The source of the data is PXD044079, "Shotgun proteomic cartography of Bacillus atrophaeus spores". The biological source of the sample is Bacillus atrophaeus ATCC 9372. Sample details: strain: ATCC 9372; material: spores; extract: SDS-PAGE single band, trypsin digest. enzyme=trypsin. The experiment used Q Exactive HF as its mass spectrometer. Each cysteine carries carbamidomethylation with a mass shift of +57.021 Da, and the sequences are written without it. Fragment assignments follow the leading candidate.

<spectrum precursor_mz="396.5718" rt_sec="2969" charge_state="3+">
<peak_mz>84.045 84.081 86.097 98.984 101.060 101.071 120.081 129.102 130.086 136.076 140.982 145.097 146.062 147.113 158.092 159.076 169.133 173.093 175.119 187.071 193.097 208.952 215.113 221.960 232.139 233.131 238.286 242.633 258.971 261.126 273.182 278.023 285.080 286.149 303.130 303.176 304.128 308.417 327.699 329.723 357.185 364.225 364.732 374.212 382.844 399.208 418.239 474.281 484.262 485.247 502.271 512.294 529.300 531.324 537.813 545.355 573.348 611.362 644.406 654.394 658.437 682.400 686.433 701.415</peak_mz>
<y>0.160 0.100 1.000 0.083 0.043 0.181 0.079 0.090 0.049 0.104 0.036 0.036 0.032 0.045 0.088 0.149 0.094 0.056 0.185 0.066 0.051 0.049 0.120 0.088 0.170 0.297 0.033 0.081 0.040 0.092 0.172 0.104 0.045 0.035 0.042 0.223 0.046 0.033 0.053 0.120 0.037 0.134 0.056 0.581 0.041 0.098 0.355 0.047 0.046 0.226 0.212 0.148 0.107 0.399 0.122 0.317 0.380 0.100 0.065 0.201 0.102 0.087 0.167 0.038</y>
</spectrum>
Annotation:
175.119  y1 +R
232.139  y2 +G
303.176  y3 +A
374.212  y4 +A
502.271  y5 +Q
537.813  y10²⁺
474.281  b4
573.348  b5 +V
686.433  b6 +I
158.092  y1-NH3
215.113  y2-NH3
286.149  y3-NH3
357.185  y4-NH3
485.247  y5-NH3
529.300  y10-NH3²⁺
545.355  a5
658.437  a6
84.045  Q-NH3 immonium
86.097  L/I immonium
101.071  Q immonium
120.081  F immonium
Interpretation: IFRGVIQAAGR
ID confidence: 99%
Modified residues: none
Monoisotopic mass: 1186.6935 Da
Error: +0.1 ppm
Intensity explained: 53%
Cleavages seen: 8 of 10
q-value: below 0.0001
Protein match: Spore coat protein GerQ (BATR1942_16855, A0ABM5M289)
Taxon: Bacillus atrophaeus
Residues whose order the peaks leave open: F2-G4